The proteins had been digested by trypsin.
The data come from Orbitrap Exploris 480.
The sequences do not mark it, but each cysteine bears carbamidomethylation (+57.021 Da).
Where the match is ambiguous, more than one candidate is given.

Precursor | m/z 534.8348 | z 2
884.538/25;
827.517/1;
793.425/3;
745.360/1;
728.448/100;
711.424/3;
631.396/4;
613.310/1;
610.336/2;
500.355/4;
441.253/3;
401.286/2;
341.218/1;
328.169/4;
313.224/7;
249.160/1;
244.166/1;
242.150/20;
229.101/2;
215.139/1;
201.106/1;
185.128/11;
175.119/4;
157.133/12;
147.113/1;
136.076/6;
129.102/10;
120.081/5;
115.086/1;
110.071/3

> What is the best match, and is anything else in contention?
ALGVPMVIIR
Reliability: very high

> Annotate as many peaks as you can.
728.448 y6; 884.538 y8; 242.150 b3; 157.133 a2; 185.128 b2; 313.224 a4; 631.396 y5; 175.119 y1; 328.169 internal-VPM; 500.355 y4; 441.253 internal-PMVI; 711.424 y6-NH3; 229.101 internal-PM; 401.286 y3; 341.218 b4; 827.517 y7; 201.106 internal-PM-CO

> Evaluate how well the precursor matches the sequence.
+2.4 ppm, based on a calculated m/z of 534.8335.

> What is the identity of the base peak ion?
m/z 728.448 represents y6, namely the last 6 residues (PMVIIR), charge 1+.